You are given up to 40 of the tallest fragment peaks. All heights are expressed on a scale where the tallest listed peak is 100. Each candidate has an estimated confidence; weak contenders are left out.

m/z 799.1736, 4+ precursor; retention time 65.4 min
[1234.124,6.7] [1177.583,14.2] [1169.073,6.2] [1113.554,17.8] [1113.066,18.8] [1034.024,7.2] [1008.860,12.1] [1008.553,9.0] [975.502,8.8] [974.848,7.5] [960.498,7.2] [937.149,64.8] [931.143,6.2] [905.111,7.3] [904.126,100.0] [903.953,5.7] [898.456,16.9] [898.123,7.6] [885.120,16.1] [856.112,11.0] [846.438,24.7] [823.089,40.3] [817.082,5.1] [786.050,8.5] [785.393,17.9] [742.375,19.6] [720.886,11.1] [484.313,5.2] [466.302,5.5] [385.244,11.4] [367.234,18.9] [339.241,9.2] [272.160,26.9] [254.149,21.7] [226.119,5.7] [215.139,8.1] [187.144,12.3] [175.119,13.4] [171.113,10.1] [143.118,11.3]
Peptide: GLTIVGSVLEGTFLDNHPQAQRAEESIRR
Reliability: very high, 99%
Elemental formula: C137H225N43O45
Bond coverage: 15 of 28
Source protein: Solute carrier family 12 member 5 (Slc12a5, Q91V14)
Protein positions: 726-754
Neutral mass: 3192.665 Da
Order not fixed by the main ion series: G1-L2, G11-T12, N16-H17, P18-R28
Labelled peaks:
[1234.124,6.7](y21^2+) [1177.583,14.2](y20^2+) [1169.073,6.2](y20-17^2+) [1113.554,17.8](none) [1113.066,18.8](y19^2+) [1034.024,7.2](y17^2+) [1008.860,12.1](none) [1008.553,9.0](none) [975.502,8.8](none) [974.848,7.5](y26^3+) [960.498,7.2](y16^2+) [937.149,64.8](y25^3+) [931.143,6.2](none) [905.111,7.3](none) [904.126,100.0](y24^3+) [903.953,5.7](y15^2+) [898.456,16.9](none) [898.123,7.6](none) [885.120,16.1](y23^3+) [856.112,11.0](y22^3+) [846.438,24.7](y14^2+) [823.089,40.3](y21^3+) [817.082,5.1](none) [786.050,8.5](none) [785.393,17.9](y20^3+) [742.375,19.6](y19^3+) [720.886,11.1](y12^2+) [484.313,5.2](b5) [466.302,5.5](b5-18) [385.244,11.4](b4) [367.234,18.9](b4-18) [339.241,9.2](none) [272.160,26.9](b3) [254.149,21.7](b3-18) [226.119,5.7](PQ internal) [215.139,8.1](LT internal) [187.144,12.3](LT-28 internal) [175.119,13.4](y1) [171.113,10.1](b2) [143.118,11.3](a2)

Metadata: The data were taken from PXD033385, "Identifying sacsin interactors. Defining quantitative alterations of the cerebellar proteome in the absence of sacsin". The study's record names Homo sapiens and Mus musculus. Experimental condition: strain: C57BL/6; material: cerebellum; genotype: wild type; extract: whole tissue lysate (8 M urea); method: Orbitrap Exploris 480. Protein cleavage by trypsin. Ions fragmented via HCD.